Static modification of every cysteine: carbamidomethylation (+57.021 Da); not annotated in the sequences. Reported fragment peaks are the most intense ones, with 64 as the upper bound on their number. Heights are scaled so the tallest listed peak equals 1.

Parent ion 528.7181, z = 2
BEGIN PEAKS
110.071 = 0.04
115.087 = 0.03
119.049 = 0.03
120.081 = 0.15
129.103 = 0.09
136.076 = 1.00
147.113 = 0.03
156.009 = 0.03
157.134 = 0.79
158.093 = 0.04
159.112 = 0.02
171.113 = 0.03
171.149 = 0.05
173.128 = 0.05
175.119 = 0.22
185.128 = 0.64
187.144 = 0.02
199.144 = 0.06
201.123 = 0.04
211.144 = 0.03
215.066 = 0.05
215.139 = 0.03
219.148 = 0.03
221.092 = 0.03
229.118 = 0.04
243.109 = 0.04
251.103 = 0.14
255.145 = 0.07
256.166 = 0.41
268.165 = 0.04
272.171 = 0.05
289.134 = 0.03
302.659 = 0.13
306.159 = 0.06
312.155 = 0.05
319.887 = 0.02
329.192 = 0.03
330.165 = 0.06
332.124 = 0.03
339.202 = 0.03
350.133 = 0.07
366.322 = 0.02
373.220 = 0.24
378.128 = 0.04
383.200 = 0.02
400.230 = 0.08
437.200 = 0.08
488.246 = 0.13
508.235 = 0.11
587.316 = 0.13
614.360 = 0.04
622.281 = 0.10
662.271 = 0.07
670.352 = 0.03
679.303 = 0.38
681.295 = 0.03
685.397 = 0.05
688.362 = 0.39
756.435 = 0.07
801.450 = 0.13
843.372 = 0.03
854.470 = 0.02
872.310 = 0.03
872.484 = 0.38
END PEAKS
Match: (+42.01)-GDYGNAMMR [secure]
Elemental formula: C42H65N13O15S2; Precursor error: +4.9 ppm; Backbone bonds with an ion: 7 of 8; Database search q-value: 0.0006; Residues whose order the peaks leave open: G1-D2
Peak labels:
mz,ion
136.08,imm Y
158.09,y1-NH3
175.12,y1
215.07,b2
243.11,GNA internal
289.13,y2-NH3
306.16,y2
350.13,a3
378.13,b3
437.20,y3
508.24,y4
622.28,y5
662.27,y6-NH3
679.30,y6
Looks chimeric with: AIALTVDTPR/2 at m/z 528.81, with b2 185.13, b3 256.17, y2 272.17, y3 373.22, y4 488.25, y5 587.32, y6 688.36, y7 801.45, y8 872.48

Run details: The material is from Brachypodium distachyon. Protein digestion was performed with trypsin. Spectra were recorded on Q Exactive HF using HCD fragmentation.